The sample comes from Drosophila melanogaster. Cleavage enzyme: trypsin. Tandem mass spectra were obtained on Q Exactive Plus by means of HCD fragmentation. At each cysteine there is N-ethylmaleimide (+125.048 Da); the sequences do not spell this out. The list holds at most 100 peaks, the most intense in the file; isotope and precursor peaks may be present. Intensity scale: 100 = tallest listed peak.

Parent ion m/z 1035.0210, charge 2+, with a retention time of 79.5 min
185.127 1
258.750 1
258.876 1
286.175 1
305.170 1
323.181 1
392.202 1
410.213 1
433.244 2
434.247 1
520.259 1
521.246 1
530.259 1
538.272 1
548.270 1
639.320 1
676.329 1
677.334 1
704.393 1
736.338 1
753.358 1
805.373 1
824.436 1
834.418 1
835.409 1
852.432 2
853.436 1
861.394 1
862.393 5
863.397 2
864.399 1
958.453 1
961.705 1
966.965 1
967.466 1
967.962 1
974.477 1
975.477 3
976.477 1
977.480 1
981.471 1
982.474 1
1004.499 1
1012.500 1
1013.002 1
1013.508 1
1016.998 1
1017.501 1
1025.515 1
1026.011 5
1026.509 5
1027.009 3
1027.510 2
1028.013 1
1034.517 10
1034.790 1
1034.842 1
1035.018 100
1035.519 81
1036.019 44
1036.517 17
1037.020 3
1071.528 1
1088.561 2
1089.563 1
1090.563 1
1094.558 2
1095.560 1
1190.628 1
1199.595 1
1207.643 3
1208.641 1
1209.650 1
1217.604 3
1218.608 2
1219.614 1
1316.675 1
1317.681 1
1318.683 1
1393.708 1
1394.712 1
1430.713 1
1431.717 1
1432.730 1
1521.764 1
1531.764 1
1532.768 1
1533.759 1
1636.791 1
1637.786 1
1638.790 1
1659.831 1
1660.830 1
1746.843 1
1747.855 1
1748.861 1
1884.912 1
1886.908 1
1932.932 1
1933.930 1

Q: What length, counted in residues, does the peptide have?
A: Residues: 18.

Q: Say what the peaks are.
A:
185.127: y1
286.175: y2
433.244: y3
548.270: y4
676.329: y5
805.373: y6
862.393: y7
975.477: y8
1088.561: y9
1217.604: y10
1316.675: y11
1430.713: y12
1531.764: y13
1659.831: y14
1746.843: y15
1932.932: y17
966.965: y17(2+)
323.181: b3
410.213: b4
538.272: b5
639.320: b6
753.358: b7
852.432: b8
981.471: b9
1094.558: b10
1207.643: b11
1393.708: b13
1521.764: b14
1636.791: b15
1884.912: b17
530.259: y4-18
958.453: y8-17
1071.528: y9-17
1199.595: y10-18
305.170: b3-18
392.202: b4-18
520.259: b5-18
521.246: b5-17
736.338: b7-17
834.418: b8-18
835.409: b8-17
824.436: a8
1026.011: prec-18(2+)
1035.018: prec(2+)
434.247: y3+i
677.334: y5+i
853.436: b8+i
863.397: y7+i
864.399: y7+2i
967.466: y17(2+)+i
967.962: y17(2+)+2i
976.477: y8+i
977.480: y8+2i
982.474: b9+i
1026.509: prec-18(2+)+i
1027.009: prec-18(2+)+2i
1027.510: prec-18(2+)+3i
1035.519: prec(2+)+i
1036.019: prec(2+)+2i
1036.517: prec(2+)+3i
1089.563: y9+i
1090.563: y9+2i
1095.560: b10+i
1208.641: b11+i
1209.650: b11+2i
1218.608: y10+i
1219.614: y10+2i
1317.681: y11+i
1318.683: y11+2i
1394.712: b13+i
1431.717: y12+i
1432.730: y12+2i
1532.768: y13+i
1533.759: y13+2i
1637.786: b15+i
1638.790: b15+2i
1660.830: y14+i
1747.855: y15+i
1748.861: y15+2i
1933.930: y17+i

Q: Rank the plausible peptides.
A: K[Label:13C(6)15N(2)]GESQTNVEIIGEQDFTR[Label:13C(6)15N(4)]
Confidence in the match: 0.99

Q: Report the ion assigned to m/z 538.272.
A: m/z 538.272 corresponds to b5, i.e. the first 5 residues (KGESQ), charge 1+.

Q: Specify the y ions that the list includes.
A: y1, y2, y3, y4, y5, y6, y7, y8, y9, y10, y11, y12, y13, y14, y15 and y17.

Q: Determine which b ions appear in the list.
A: b3, b4, b5, b6, b7, b8, b9, b10, b11, b13, b14, b15 and b17.

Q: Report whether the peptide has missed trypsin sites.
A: Zero missed sites.